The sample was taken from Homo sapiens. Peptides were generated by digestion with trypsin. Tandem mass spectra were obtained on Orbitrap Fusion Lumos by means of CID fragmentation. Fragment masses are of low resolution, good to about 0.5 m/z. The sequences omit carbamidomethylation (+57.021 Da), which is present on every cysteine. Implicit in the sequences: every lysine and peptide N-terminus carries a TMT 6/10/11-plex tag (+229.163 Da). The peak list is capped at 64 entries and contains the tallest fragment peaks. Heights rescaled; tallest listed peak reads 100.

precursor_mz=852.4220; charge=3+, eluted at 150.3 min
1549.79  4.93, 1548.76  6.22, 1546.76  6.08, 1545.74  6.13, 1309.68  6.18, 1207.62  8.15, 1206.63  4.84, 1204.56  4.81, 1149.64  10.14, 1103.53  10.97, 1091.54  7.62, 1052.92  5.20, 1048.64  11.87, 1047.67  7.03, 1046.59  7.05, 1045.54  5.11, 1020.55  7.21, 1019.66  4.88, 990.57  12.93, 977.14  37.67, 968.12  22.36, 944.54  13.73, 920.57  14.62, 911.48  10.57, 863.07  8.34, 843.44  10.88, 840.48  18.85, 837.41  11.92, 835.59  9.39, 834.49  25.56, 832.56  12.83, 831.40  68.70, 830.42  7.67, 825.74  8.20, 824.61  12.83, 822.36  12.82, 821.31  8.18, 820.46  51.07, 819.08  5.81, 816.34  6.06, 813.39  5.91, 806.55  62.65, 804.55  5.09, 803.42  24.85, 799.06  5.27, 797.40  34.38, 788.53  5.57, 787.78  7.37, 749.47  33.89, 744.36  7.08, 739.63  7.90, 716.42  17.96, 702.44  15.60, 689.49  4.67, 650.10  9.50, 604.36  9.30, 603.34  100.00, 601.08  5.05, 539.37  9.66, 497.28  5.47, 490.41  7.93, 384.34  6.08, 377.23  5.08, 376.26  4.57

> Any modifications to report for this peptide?
Yes, it carries oxidation on M17.

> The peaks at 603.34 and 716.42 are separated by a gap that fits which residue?
Between the peaks lies a gap of 113.08, matching leucine or isoleucine (L/I), for which the residue mass is 113.08.

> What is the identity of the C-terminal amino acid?
Arginine, i.e. R.

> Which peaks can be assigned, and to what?
377.23  b1
490.41  b2
603.34  y5
604.36  y5 M+1
716.42  y6
749.47  b4
797.40  b12-H2O^2
806.55  b12^2
813.39  y7-H2O
831.40  y7
832.56  y7 M+1
863.07  b13^2
911.48  b14-H2O^2
920.57  b14^2
944.54  y8
968.12  b15-H2O^2
977.14  b15^2
1045.54  y9
1048.64  b7
1149.64  b8
1309.68  b9

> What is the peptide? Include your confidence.
1) FICVTPTTCSNTIDLPM(+15.99)SPR (99%)

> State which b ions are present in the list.
b1, b2, b4, b7, b8, b9, b12, b13, b14 and b15.

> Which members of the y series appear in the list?
y5, y6, y7, y8 and y9.